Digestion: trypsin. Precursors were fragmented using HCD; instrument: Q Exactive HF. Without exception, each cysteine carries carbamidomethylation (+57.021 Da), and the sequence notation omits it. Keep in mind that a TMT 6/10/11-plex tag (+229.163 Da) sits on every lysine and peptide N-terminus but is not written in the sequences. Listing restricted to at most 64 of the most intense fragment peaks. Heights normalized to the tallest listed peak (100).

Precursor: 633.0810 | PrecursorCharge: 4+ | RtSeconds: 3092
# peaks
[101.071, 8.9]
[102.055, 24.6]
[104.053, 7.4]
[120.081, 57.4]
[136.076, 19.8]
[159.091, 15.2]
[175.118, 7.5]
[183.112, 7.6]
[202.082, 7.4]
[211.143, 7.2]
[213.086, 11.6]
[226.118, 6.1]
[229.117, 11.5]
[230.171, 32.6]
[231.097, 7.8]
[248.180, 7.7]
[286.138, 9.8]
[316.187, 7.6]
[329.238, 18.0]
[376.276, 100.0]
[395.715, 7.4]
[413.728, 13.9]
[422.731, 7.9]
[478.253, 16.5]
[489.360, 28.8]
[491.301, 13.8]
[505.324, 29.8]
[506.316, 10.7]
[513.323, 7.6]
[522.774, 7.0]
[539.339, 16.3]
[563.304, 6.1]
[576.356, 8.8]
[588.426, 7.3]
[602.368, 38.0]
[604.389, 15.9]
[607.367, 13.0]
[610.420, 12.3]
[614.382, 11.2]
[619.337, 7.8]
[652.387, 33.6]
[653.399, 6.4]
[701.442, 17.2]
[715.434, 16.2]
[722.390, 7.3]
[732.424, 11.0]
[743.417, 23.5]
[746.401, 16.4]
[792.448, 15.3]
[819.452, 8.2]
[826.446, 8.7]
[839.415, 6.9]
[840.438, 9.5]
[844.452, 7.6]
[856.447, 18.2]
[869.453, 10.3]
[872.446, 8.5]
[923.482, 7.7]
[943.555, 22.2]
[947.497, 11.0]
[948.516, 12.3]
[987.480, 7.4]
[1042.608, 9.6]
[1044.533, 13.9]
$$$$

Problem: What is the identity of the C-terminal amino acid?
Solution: It is lysine (K).

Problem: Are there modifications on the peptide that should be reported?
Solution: Yes, modified as follows: oxidation on M16.

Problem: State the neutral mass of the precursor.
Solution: The m/z less the proton mass (1.00728), all multiplied by 4, is 2528.295 Da.

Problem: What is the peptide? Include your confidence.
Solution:
#1 VPSTETEALASNLMGM(ox)FEK 0.90
#2 VPSTETEALASNLM(ox)GMFEK 0.10
Localization is not certain.

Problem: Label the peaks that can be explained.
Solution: 102.055 -> immonium E | 104.053 -> immonium M | 120.081 -> immonium F | 230.171 -> cleaved tag | 286.138 -> int(PST) | 329.238 -> b1 | 376.276 -> y1 | 505.324 -> y2 | 513.323 -> b3 | 614.382 -> b4 | 652.387 -> y3 | 743.417 -> b5 | 792.448 -> y5-CH4SO | 826.446 -> b6-H2O | 839.415 -> y5-NH3 | 844.452 -> b6 | 856.447 -> y5 | 923.482 -> y6-CH4SO | 987.480 -> y6 | 1044.533 -> b8

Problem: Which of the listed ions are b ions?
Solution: b1, b3, b4, b5, b6 and b8.

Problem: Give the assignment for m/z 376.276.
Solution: The ion observed at m/z 376.276 is y1. It represents the last residue (K), charge 1+.

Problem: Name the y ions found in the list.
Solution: y1, y2, y3, y5 and y6.